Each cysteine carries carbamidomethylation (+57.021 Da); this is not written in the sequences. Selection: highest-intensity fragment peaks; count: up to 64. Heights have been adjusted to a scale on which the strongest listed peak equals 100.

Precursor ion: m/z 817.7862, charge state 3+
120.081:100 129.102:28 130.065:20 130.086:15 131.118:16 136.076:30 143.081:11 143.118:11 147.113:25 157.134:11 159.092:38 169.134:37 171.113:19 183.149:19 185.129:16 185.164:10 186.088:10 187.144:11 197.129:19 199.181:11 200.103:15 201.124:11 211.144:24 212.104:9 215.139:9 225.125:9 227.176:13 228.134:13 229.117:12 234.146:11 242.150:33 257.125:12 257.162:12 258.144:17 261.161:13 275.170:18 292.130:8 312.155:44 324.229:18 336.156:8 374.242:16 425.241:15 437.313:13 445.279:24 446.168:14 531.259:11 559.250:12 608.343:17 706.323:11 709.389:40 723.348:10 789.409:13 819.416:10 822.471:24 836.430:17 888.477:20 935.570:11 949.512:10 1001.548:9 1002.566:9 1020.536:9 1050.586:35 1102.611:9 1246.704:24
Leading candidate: IQPIILIADEGWTIVQNEALSK
Match confidence: 0.90
Alternatives: none found
PTMs: none
Molecular formula: C112H183N27O34
Share of listed intensity explained: 18%
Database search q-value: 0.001
Protein's organism: Gallus gallus
Ions assigned:
* 129.10 = y1-H2O
* 130.09 = y1-NH3
* 147.11 = y1
* 159.09 = W immonium
* 201.12 = y4-NH3²⁺
* 225.13 = b2-NH3
* 234.15 = y2
* 242.15 = b2
* 789.41 = y7
* 888.48 = y8
* 1102.61 = y10

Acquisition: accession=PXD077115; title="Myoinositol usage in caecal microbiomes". organism=Gallus gallus. The sample: material: enrichment culture cell pellet from caecal digesta; treatment: 13C-labelled myo-inositol, 1 mM; dose: 1 mM; time: 8 hour incubation; medium: anaerobic minimal medium, 39 °C. The enzyme used for digestion was trypsin. The instrument in this experiment was Q Exactive HF; ions were fragmented by HCD.